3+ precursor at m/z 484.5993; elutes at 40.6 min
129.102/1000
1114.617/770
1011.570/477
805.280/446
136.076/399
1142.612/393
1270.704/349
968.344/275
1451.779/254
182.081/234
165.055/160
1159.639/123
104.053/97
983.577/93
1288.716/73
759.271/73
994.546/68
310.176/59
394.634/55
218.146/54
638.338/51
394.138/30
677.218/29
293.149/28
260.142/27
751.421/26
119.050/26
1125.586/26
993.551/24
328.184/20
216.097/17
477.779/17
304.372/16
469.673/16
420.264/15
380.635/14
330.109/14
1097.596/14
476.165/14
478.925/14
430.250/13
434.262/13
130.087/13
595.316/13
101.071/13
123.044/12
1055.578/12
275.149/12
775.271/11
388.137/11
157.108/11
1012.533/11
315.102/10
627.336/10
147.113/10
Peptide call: RVNREIVSGMKY
Reliability: 99%
Formula: C62H106N20O18S
Monoisotopic mass: 1450.7715 Da
Bonds covered: 6 of 11
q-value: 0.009
Protein: Rho GDP-dissociation inhibitor 1 (ARHGDIA, P52565)
Residues: 117-128
Observed mass: 1450.776 Da
Marked peaks:
a10	1114.617
b9	1011.570
Imm-Y	136.076
b10	1142.612
b11	1270.704
prec	1451.779
y1	182.081
Imm-M	104.053
a9	983.577
b9-NH3	994.546
y2	310.176
b5-NH3	638.338
y2-NH3	293.149
b6-NH3	751.421
b10-NH3	1125.586
b9-H2O	993.551
b5^2+	328.184
b8^2+	477.779
prec-NH3^3+	478.925
b7^2+	434.262

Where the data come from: Sampled organism(s): Homo sapiens. Sample conditions: extract: MHC class I immunoprecipitated peptides. A protease was not used on the sample before the peptides were measured. The data come from orbitrap.